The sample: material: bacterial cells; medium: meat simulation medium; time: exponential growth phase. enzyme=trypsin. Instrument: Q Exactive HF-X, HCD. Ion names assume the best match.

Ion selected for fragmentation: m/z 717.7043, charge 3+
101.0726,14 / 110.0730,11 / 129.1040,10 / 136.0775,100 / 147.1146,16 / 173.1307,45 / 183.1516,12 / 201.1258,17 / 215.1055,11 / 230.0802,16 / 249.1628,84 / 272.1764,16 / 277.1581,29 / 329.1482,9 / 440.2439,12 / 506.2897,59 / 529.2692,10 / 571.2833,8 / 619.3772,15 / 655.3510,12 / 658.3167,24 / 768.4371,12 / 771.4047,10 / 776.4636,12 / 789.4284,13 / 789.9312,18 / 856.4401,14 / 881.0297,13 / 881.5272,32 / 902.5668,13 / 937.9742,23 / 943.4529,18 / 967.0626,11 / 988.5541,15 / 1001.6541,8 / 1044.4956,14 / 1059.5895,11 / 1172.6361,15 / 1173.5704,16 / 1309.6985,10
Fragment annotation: {"147.1146": "y1+", "1172.6361": "y10+", "1309.6985": "y11+", "655.3510": "y11++", "856.4401": "y15++", "937.9742": "y16++", "277.1581": "b2+", "129.1040": "y1-H2O+", "249.1628": "a2+", "110.0730": "Imm-H", "136.0775": "Imm-Y"}
Possible peptides:
1) LYYTSDVHGYLLSTDYIK: 90%
Modified residues: none | Explained intensity: 40% | Bonds covered: 5 of 17 | From protein: Bifunctional metallophosphatase/5'-nucleotidase (KII88_00595, A0AB35FWY4) | Protein's organism: Leuconostoc gelidum | Observed mass: 2150.091 Da
Probable co-eluting peptide: TVDNVQYLGNPIVANHQVALVIPHPR, 4+, precursor 716.90. Ions: b2+ 201.1258, y2+ 272.1764, y4+ 506.2897, b5+ 529.2692, y5+ 619.3772, y8+ 902.5668